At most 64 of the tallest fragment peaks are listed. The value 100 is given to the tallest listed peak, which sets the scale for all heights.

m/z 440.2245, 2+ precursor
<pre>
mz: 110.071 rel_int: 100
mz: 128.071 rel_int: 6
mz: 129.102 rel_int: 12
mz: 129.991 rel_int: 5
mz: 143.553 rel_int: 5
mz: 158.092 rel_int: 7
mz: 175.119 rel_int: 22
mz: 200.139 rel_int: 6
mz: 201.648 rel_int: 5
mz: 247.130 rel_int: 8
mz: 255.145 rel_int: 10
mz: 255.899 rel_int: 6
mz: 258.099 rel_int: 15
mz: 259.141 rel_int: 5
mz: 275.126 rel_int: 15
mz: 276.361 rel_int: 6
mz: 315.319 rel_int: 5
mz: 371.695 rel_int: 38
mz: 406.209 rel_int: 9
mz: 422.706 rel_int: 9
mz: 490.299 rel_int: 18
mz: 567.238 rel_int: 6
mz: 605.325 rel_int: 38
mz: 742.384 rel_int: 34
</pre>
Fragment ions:
mz,ion
175.119,y1 +R
490.299,y4 +ITT
605.325,y5 +D
742.384,y6 +H
371.695,y6++
275.126,b2 +HH
158.092,y1-NH3
259.141,y2-NH3
247.130,a2
110.071,imm(H)
Match: HHDITTR 0.98
Modifications: none | Theoretical neutral mass: 878.4359 Da | Mass error: -1.6 ppm | Explained intensity: 74% | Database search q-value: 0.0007 | Neutral mass: 878.434 Da | Peptide ends: one end was not made by the enzyme

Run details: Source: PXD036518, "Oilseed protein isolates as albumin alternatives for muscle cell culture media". The sample: organism: Brassica napus; material: rapeseed protein isolate; extract: alkaline extraction, acid precipitation, soluble at pH 7.2, ultrafiltration 3 kDa. Digestion enzyme: trypsin. Which instrument and fragmentation? Orbitrap Exploris 480 and HCD.